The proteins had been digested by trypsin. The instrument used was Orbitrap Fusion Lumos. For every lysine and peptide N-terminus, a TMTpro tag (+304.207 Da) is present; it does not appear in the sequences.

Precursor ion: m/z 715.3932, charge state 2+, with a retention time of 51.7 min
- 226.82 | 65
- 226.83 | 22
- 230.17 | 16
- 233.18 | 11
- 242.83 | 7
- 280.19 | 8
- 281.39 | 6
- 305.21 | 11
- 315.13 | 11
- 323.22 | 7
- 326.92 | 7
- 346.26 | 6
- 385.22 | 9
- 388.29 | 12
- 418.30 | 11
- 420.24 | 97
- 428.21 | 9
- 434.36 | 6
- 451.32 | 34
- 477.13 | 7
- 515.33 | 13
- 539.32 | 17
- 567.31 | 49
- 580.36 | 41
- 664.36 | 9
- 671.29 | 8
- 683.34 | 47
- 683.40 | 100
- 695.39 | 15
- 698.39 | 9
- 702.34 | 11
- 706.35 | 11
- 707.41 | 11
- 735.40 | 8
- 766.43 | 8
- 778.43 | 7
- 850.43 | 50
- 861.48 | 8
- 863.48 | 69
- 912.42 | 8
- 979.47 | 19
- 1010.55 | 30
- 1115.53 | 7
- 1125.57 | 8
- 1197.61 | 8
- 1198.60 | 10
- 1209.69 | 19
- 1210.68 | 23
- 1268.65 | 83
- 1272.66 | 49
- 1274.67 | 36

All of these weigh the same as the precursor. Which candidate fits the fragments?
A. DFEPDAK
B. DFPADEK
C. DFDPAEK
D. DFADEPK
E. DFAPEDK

Option: B; peptide: DFPADEK.

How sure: almost certain, 99%
Labelled peaks: 305.21 cleaved tag, 420.24 b1, 451.32 y1, 539.32 a2, 567.31 b2, 580.36 y2, 664.36 b3, 695.39 y3, 707.41 a4, 735.40 b4, 766.43 y4, 850.43 b5, 863.48 y5, 979.47 b6, 1010.55 y6